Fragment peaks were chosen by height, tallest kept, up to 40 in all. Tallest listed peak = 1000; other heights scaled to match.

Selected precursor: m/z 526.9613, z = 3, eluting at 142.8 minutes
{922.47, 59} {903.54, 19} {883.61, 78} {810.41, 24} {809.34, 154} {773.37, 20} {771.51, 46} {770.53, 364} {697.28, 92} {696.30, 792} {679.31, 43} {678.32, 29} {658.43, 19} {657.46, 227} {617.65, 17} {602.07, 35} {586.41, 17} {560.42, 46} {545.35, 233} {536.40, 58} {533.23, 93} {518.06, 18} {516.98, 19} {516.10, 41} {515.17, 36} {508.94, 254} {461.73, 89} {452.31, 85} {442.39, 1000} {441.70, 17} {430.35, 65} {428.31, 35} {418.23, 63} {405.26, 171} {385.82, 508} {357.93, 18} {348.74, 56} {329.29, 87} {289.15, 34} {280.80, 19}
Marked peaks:
  289.15 y2
  329.29 b4²⁺
  348.74 y5²⁺
  385.82 b5²⁺
  405.26 y6²⁺
  418.23 y3
  430.35 b2
  442.39 b6²⁺
  461.73 y7²⁺
  533.23 y4
  657.46 b4
  658.43 b4 13C
  678.32 y5-H2O
  679.31 y5-NH3
  696.30 y5
  697.28 y5 13C
  770.53 b5
  771.51 b5 13C
  809.34 y6
  810.41 y6 13C
  883.61 b6
  922.47 y7
Leading candidate: [+229.1629]-SIVQIIYDENR, probability 50%; else [+229.1629]-SLVQIIYDENR, probability 50%
Measured neutral mass: 1577.862 Da

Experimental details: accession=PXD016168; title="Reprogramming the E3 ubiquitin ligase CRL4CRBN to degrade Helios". The sample was sourced from Homo sapiens. Recorded for this sample: run type: fraction series; strain: Jurkat; material: cells; health: T-cell acute lymphoblastic leukemia cell line; time: 4 hours; tmt channels: vehicle (DMSO) x3, ALV1 1 µM, ALV2 1 µM; fraction: 7. Protein digestion was performed with trypsin. Precursors were fragmented using CID; instrument: Orbitrap Fusion Lumos. Low-resolution MS/MS; allow 0.5 m/z on fragment masses.